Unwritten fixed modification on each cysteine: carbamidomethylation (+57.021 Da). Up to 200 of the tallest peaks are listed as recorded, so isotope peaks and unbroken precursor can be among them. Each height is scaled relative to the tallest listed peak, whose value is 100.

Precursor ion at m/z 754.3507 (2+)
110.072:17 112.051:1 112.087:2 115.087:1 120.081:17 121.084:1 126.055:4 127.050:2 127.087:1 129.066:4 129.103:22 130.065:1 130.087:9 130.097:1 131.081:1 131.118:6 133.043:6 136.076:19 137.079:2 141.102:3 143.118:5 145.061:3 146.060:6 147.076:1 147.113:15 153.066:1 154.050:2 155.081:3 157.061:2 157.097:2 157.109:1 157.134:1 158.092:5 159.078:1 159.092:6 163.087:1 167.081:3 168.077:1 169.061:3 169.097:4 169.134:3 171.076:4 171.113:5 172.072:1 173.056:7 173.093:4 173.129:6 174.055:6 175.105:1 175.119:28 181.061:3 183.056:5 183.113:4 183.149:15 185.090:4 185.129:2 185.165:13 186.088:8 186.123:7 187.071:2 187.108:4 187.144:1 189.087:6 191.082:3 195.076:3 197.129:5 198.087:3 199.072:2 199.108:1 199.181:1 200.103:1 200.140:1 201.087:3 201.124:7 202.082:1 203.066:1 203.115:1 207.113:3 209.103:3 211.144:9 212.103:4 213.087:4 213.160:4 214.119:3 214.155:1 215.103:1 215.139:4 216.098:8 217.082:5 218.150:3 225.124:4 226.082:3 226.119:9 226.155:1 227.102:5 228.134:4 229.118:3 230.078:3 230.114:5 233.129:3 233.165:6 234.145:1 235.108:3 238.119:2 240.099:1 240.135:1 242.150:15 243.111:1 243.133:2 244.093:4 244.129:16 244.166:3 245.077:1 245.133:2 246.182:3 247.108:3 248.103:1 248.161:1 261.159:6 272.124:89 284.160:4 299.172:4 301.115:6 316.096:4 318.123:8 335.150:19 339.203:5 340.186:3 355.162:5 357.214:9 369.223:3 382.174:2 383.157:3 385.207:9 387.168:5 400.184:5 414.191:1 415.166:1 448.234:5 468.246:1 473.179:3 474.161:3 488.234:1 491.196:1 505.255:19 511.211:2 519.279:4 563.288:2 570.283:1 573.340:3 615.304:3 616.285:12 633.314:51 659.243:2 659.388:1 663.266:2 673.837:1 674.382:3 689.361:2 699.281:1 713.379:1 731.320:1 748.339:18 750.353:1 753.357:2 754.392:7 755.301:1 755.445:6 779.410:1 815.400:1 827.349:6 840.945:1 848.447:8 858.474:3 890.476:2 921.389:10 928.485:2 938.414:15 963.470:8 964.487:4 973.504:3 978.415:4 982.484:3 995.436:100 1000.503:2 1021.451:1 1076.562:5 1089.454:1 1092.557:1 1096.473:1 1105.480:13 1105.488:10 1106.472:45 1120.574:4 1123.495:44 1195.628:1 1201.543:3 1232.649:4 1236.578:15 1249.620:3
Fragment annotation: immonium R-NH3 112.087, immonium C(cam) 133.043, int GI-CO 143.118, a(2) 145.061, y(1)-H2O 157.109, y(1)-NH3 158.092, immonium W 159.092, int GI 171.113, b(2) 173.056, y(1) 175.119, int VI-CO 185.165, int QG 186.088, int DV-CO 187.108, int VI 213.160, int IQ-CO 214.155, int DV 215.103, int DQ-CO 216.098, int IQ 242.150, int DQ 244.093, a(3) 244.129, a(3) iso1 245.133, int GW[+3.9949] 248.103, b(3) 272.124, int IQG 299.172, int DQG 301.115, y(2)-NH3 318.123, y(2) 335.150, a(4) 357.214, b(4) 385.207, y(3) 448.234, y(4) 505.255, b(6) 570.283, y(5)-NH3 616.285, y(5) 633.314, y(6)-NH3 731.320, y(6) 748.339, y(7)-NH3 921.389, y(7) 938.414, y(8)-NH3 978.415, y(8) 995.436, y(9)-H2O 1105.488, y(9)-NH3 1106.472, y(9) 1123.495, y(10) 1236.578
Hits:
* GDVIQGW[+3.9949]DQGICR - 90%
Chemical formula: C62H98N20O22S
Calculated monoisotopic mass: 1506.6885 Da
Intensity explained: 53%
Cleavages seen: 11 of 12
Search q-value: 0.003
Protein: peptidylprolyl isomerase (LOC118277460, A0A2H1W8K8)

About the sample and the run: Organisms in this study: Spodoptera frugiperda and Trichoplusia ni. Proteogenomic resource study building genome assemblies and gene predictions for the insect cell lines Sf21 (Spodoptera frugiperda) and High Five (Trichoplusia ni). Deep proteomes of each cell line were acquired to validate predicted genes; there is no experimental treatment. Sample details: strain: Sf21; material: cells; extract: tryptic peptides, high pH reversed-phase prefractionated; method: MaxQuant Andromeda peak list, HCD FTMS. Proteins were cut into peptides with trypsin. Where isotope peaks gave a fragment's charge, it was converted to its singly charged m/z.